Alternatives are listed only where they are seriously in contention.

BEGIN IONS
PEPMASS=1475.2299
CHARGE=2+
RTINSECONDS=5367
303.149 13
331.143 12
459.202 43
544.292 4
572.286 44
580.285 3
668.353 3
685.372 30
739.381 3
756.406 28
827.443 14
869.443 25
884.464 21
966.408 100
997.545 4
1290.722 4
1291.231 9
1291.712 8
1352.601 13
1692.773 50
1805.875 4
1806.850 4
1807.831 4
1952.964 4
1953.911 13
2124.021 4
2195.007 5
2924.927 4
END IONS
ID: [Carbamidomethyl]-C[Carbamidomethyl]LQILAAGLFLPGSVGITDPC[Carbamidomethyl]ESGNFR
Est. probability: 75%
Next best: n/a
Measured neutral mass: 2948.445 Da
Fragment assignments:
580.285	y5
966.408	y8
1352.601	y12
1692.773	y16
331.143	b2
459.202	b3
572.286	b4
685.372	b5
756.406	b6
827.443	b7
884.464	b8
997.545	b9
668.353	b5-NH3
739.381	b6-NH3
303.149	a2
544.292	a4

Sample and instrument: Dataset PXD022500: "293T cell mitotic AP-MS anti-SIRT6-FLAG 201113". Taxon: Homo sapiens. Sample conditions: strain: HEK293T; material: cells; treatment: paclitaxel (mitotic arrest); time: mitosis; medium: DMEM with 10% fetal bovine serum; extract: anti-FLAG immunoprecipitation, in-gel digest. Proteins were digested with trypsin. Instrument: Q Exactive HF; fragmentation: HCD.